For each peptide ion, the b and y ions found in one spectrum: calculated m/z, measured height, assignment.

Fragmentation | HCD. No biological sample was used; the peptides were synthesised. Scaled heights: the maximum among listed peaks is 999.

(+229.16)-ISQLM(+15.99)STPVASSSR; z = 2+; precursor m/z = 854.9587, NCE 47
175.1190  729 <y1>
262.1510  240 <y2>
343.2543  999 <b1>
349.1830  250 <y3>
430.2863  799 <b2>
436.2150  190 <y4>
507.2521  150 <y5>
558.3448  929 <b3>
606.3206  30 <y6>
671.4290  440 <b4>
703.3734  609 <y7>
804.4210  190 <y8>
818.4644  30 <b5>
891.4531  120 <y9>

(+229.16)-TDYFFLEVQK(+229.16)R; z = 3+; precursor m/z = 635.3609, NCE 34
175.1190  549 <y1>
266.6920  30 <y2^2>
330.7213  50 <y3^2>
331.2179  110 <b1>
380.2556  999 <y4^2>
444.7769  60 <y5^2>
446.2448  629 <b2>
501.3189  70 <y6^2>
574.8531  110 <y7^2>
609.3082  290 <b3>
648.3873  110 <y8^2>
660.4354  80 <y3>
729.9189  559 <y9^2>
756.3766  450 <b4>
759.5038  90 <y4>
787.4324  60 <y10^2>
865.4819  330 <b10^2>
903.4450  440 <b5>
1016.5291  110 <b6>
1145.5717  180 <b7>

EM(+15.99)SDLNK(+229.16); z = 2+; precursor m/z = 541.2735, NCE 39
277.0853  140 <b2>
376.2757  569 <y1>
490.3187  999 <y2>
603.4027  440 <y3>
718.4297  220 <y4>
805.4617  509 <y5>

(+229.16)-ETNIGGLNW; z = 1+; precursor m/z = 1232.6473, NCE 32
319.1401  30 <y2>
359.2128  280 <b1>
460.2605  210 <b2>
574.3034  999 <b3>
687.3875  609 <b4>
744.4089  430 <b5>
801.4304  709 <b6>
914.5145  539 <b7>
1028.5574  539 <b8>

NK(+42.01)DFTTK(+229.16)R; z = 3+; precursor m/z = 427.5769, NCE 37
175.1190  220 <y1>
266.6920  60 <y2^2>
285.1557  100 <b2>
317.2159  120 <y3^2>
367.7397  200 <y4^2>
441.2740  999 <y5^2>
498.7874  759 <y6^2>
532.3768  10 <y2>
583.8402  210 <y7^2>

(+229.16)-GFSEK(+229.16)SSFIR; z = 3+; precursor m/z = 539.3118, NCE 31
175.1190  669 <y1>
287.1917  40 <b1>
288.2030  30 <y2>
434.2601  40 <b2>
435.2714  20 <y3>
483.8003  190 <y6^2>
504.2999  110 <b5^2>
522.3035  40 <y4>
547.8160  90 <b6^2>
548.3217  80 <y7^2>
591.3320  370 <b7^2>
591.8376  270 <y8^2>
609.3355  40 <y5>
650.3347  90 <b4>
664.8661  999 <b8^2>
665.3718  689 <y9^2>
721.4082  709 <b9^2>

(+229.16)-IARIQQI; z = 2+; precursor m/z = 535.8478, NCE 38
132.1019  500 <y1>
260.1605  423 <y2>
342.2419  154 <b4^2>
343.2543  999 <b1>
388.2191  77 <y3>
406.2712  999 <b5^2>
414.2914  615 <b2>
470.3005  922 <b6^2>
570.3925  230 <b3>
657.4042  77 <y5>
683.4766  384 <b4>
728.4413  961 <y6>
811.5352  269 <b5>

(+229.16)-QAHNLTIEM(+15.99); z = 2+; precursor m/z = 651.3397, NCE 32
166.0532  300 <y1>
295.0958  200 <y2>
340.6875  999 <b4^2>
358.2288  60 <b1>
397.2296  579 <b5^2>
408.1799  60 <y3>
429.2659  160 <b2>
447.7534  679 <b6^2>
504.2954  140 <b7^2>
509.2276  40 <y4>
566.3248  340 <b3>
568.8167  240 <b8^2>
680.3677  420 <b4>
793.4518  340 <b5>
894.4995  360 <b6>
1007.5836  160 <b7>
1136.6261  80 <b8>

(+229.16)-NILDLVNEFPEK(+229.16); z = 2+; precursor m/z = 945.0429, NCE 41
344.2131  779 <b1>
376.2757  410 <y1>
457.2972  410 <b2>
505.3183  50 <y2>
570.3813  190 <b3>
602.3711  699 <y3>
685.4082  999 <b4>
749.4395  170 <y4>
798.4922  280 <b5>
878.4821  40 <y5>
897.5607  120 <b6>
992.5250  70 <y6>
1011.6036  80 <b7>
1091.5934  20 <y7>
1140.6462  70 <b8>
1204.6775  20 <y8>
1287.7146  10 <b9>

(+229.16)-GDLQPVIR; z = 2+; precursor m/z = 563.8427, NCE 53
175.1190  410 <y1>
287.1917  50 <b1>
288.2030  60 <y2>
387.2714  10 <y3>
402.2186  999 <b2>
484.3242  90 <y4>
515.3027  370 <b3>
643.3613  300 <b4>
725.4669  60 <y6>
740.4140  20 <b5>

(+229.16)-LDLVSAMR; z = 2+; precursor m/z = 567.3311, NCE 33
175.1190  999 <y1>
306.1594  40 <y2>
343.2543  260 <b1>
377.1966  50 <y3>
458.2812  879 <b2>
464.2286  100 <y4>
563.2970  140 <y5>
571.3653  370 <b3>
670.4337  340 <b4>
676.3810  729 <y6>
757.4657  260 <b5>
791.4080  320 <y7>
828.5028  460 <b6>
959.5433  190 <b7>

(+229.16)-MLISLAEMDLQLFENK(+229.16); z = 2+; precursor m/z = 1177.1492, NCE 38
361.2107  809 <b1>
376.2757  699 <y1>
474.2948  999 <b2>
490.3187  360 <y2>
587.3788  579 <b3>
619.3613  250 <y3>
674.4108  539 <b4>
766.4297  280 <y4>
787.4949  190 <b5>
858.5320  220 <b6>
879.5137  190 <y5>
987.5746  110 <b7>
1120.6564  260 <y7>
1233.6421  150 <b9>